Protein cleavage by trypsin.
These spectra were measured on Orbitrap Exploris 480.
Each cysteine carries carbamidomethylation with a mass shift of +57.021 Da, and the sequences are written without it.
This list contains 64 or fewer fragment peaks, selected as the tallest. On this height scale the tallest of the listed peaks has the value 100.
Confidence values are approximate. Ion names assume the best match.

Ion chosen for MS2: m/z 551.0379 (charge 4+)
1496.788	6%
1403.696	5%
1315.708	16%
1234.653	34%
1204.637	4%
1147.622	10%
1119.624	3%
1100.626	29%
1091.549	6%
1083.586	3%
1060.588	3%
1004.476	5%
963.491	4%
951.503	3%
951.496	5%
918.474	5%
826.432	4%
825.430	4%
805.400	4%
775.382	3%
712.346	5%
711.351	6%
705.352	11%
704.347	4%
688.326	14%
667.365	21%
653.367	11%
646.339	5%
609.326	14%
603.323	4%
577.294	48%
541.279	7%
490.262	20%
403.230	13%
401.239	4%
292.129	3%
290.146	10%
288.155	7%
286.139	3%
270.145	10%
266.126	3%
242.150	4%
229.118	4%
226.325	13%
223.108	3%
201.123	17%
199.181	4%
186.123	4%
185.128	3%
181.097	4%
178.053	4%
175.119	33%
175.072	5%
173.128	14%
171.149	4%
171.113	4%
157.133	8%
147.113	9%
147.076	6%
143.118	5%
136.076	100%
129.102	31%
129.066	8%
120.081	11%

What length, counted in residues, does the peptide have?
A total of 19 residues.

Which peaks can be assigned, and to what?
175.119: y1
290.146: y2
403.230: y3
490.262: y4
577.294: y5
705.352: y6
175.072: b2
288.155: b3
401.239: b4
951.503: b8
1147.622: b10
1234.653: b11
667.365: b12++
1496.788: b13
688.326: y6-NH3
270.145: b3-H2O
1315.708: b12-H2O
147.076: a2
1119.624: a10
173.128: int(SI-CO)
201.123: int(SI)
229.118: int(ID)
242.150: int(LQ)
266.126: int(QH)
292.129: int(YQ)
136.076: immonium Y

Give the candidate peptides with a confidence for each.
1) SSILQHERPVSVYQSSIDR (99%)

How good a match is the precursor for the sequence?
The expected m/z is 551.0382, making the error -0.5 ppm.

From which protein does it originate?
Sorbin and SH3 domain-containing protein 2 (Sorbs2, O35413), residues 315 to 333.

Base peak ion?
The ion immonium Y accounts for m/z 136.076: the immonium ion of tyrosine.

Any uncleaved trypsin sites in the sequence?
Zero missed sites.